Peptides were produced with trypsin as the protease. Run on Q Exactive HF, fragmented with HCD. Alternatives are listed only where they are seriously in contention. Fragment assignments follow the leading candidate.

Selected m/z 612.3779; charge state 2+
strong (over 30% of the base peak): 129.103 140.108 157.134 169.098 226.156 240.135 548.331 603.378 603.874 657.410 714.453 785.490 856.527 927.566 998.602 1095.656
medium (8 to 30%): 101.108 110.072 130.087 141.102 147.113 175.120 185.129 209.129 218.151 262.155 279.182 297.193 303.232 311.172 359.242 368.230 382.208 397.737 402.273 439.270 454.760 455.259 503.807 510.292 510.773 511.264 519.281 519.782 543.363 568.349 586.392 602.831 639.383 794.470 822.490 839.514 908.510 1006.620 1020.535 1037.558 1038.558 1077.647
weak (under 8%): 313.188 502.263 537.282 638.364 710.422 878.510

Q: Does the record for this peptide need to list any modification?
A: Yes. Present: propionylation on K9 and propionylation on K10.

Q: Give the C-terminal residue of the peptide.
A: That is lysine (K).

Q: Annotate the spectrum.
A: 101.108 -> a1; 129.103 -> y1-H2O; 130.087 -> y1-NH3; 141.102 -> PA-CO internal; 147.113 -> y1; 169.098 -> PA internal; 209.129 -> b2-NH3; 218.151 -> y2; 226.156 -> b2; 240.135 -> PAA internal; 279.182 -> b3-H2O; 297.193 -> b3; 311.172 -> b8-NH3²⁺; 313.188 -> GAK(+56.03) internal; 368.230 -> b4; 382.208 -> PAAAA internal; 402.273 -> y3; 439.270 -> b5; 503.807 -> b10²⁺; 548.331 -> y11²⁺; 586.392 -> y4; 603.378 -> precursor-H2O²⁺; 638.364 -> b8; 714.453 -> y6; 785.490 -> y7; 822.490 -> b9; 856.527 -> y8; 927.566 -> y9; 998.602 -> y10; 1077.647 -> b11; 1095.656 -> y11

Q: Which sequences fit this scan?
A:
* KPAAAAGAK(+56.03)K(+56.03)AK, 0.90

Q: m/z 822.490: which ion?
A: At m/z 822.490: b9, corresponding to the first 9 residues (KPAAAAGAK), charge 1+.